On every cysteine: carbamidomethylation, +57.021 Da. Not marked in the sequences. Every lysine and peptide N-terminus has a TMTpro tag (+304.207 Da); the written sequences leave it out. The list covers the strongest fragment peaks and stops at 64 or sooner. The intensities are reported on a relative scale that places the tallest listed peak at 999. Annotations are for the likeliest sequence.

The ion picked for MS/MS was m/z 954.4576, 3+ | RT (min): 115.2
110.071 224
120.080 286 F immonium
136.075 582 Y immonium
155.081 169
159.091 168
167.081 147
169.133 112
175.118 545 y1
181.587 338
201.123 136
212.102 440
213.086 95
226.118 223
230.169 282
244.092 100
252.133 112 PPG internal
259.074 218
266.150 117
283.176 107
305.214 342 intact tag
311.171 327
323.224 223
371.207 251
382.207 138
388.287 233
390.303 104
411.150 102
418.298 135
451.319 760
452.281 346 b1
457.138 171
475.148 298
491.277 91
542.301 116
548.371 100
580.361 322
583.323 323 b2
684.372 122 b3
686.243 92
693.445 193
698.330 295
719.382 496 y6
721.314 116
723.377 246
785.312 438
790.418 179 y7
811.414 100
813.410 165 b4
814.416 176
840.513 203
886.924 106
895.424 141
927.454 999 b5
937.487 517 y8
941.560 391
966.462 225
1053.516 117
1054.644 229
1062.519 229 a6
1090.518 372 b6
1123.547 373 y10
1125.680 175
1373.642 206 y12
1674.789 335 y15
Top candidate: FMTENYPPGFSYADFAPQFTAR (high, 99%)
Modified residues: only the fixed ones
Chemical formula: C128[13C]7H186N28[15N]2O37S
Mass error: +0.6 ppm
Matched intensity: 41%
Source protein: Tissue alpha-L-fucosidase (Fuca1, Q99LJ1)
Protein positions: 78-99
Neutral mass: 2860.351 Da

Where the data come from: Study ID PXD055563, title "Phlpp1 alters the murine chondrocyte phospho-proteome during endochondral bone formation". Source organism: Mus musculus. The proteins were cleaved with trypsin. Measurements were performed with Orbitrap Fusion Lumos as the instrument.